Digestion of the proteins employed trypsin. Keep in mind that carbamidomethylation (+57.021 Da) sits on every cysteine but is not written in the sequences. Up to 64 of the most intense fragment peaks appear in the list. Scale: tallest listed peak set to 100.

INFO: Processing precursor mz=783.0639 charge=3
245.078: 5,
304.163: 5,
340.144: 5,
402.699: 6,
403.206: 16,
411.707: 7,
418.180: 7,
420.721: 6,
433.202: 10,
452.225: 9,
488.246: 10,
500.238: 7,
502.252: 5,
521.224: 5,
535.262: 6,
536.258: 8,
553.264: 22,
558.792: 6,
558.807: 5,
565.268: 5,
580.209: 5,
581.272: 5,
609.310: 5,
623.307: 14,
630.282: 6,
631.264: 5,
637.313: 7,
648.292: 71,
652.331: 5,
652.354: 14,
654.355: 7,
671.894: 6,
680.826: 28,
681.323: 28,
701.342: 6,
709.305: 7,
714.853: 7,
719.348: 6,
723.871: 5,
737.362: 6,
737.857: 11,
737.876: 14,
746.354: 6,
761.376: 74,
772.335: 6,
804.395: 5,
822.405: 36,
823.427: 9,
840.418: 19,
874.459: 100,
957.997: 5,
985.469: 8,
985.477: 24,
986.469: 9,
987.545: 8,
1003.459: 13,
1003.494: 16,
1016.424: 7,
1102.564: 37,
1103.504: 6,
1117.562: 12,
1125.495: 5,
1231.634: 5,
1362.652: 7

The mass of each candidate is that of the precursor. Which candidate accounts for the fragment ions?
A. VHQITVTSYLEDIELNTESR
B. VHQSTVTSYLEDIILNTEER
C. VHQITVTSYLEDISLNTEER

B
Matched fragment ions of the b and y series: 0 for A, 20 for B and 5 for C.

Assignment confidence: confident
Identified fragments: 304.163 (y2) | 433.202 (y3) | 648.292 (y5) | 761.376 (y6) | 874.459 (y7) | 987.545 (y8) | 1102.564 (y9) | 1231.634 (y10) | 452.225 (b4) | 553.264 (b5) | 652.331 (b6) | 840.418 (b8) | 420.721 (b8^2+) | 1003.494 (b9) | 502.252 (b9^2+) | 558.792 (b10^2+) | 623.307 (b11^2+) | 680.826 (b12^2+) | 737.362 (b13^2+) | 957.997 (b17^2+) | 630.282 (y5-18) | 631.264 (y5-17) | 535.262 (b5-18) | 822.405 (b8-18) | 411.707 (b8-18^2+) | 985.477 (b9-18) | 986.469 (b9-17) | 245.078 (internal ED) | 521.224 (internal YLED) | 681.323 (b12^2+ 13C)